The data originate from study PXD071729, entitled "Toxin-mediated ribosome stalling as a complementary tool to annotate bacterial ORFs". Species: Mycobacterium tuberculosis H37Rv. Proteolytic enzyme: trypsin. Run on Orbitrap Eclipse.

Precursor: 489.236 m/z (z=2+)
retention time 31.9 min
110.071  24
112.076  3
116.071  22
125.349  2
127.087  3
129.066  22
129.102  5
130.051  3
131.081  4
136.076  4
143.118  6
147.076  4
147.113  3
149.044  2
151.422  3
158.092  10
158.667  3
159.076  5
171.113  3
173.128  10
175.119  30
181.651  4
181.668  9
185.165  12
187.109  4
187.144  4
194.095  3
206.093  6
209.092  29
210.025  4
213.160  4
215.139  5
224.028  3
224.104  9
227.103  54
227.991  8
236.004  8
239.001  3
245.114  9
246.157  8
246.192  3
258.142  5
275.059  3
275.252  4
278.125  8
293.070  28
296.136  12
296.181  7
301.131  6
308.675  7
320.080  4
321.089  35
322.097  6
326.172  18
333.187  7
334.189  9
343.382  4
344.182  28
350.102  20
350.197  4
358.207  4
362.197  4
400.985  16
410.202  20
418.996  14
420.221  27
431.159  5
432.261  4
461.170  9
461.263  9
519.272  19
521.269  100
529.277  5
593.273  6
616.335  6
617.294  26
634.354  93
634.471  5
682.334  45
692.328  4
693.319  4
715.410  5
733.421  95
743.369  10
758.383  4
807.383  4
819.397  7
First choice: SAHYC[Carbamidomethyl]LAR
Assignment confidence: confident
Modified residues: carbamidomethylation on C5; Elemental formula: C41H64N14O12S; Monoisotopic mass: 976.4549 Da; Share of listed intensity explained: 17%; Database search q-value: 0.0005; Protein: Mycolipanoate synthase (msl3, A0A089QRB9); Location: 1134-1141; Taxon: Mycobacterium tuberculosis; Observed mass: 976.457 Da; Order not shown by the fragments: S1-A2, C5-L6
Fragment annotation: 110.071 immonium H; 131.081 a2; 136.076 immonium Y; 158.092 y1-NH3; 159.076 b2; 175.119 y1; 246.157 y2; 278.125 b3-H2O; 296.136 b3; 410.202 y6²⁺; 519.272 y4; 682.334 y5; 819.397 y6